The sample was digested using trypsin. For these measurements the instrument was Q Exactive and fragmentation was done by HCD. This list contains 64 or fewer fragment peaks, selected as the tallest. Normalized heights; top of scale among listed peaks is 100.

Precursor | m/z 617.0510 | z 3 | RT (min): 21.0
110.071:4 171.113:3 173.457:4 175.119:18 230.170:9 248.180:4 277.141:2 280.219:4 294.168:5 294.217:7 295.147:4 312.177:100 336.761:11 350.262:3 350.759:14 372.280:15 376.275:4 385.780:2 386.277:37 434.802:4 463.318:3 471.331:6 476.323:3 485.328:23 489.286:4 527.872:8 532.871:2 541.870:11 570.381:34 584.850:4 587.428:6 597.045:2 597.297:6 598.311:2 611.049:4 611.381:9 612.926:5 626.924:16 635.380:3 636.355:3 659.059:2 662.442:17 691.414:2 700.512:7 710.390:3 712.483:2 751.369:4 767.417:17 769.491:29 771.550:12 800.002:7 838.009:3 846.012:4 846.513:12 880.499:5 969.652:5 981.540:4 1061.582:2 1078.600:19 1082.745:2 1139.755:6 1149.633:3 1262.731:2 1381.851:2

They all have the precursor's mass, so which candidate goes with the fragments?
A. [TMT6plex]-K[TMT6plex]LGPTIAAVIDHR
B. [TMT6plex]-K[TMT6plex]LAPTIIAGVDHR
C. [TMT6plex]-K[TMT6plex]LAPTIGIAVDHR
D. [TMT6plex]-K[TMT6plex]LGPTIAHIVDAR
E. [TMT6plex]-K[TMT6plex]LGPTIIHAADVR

C ([TMT6plex]-K[TMT6plex]LAPTIGIAVDHR).

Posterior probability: 0.99
Identified fragments: y2 312.177, b3++ 386.277, b7++ 570.381, b11++ 769.491, b5++ 485.328, y10 1078.600, y1 175.119, y7 767.417, b9++ 662.442, b8++ 626.924, b2++ 350.759, b3 771.550, b6++ 541.870, tag ion 230.170, prec-NH3+++ 611.381, b1++ 294.217, b2 700.512, b7 1139.755, b1 587.428, y8 880.499, y2-H2O 294.168, b5 969.652, H immonium 110.071, prec-H2O+++ 611.049, y9 981.540, b4++ 434.802, y2-NH3 295.147, y11 1149.633, b5-H2O++ 476.323, internal-IG 171.113, y6 710.390, y10-NH3 1061.582, y12 1262.731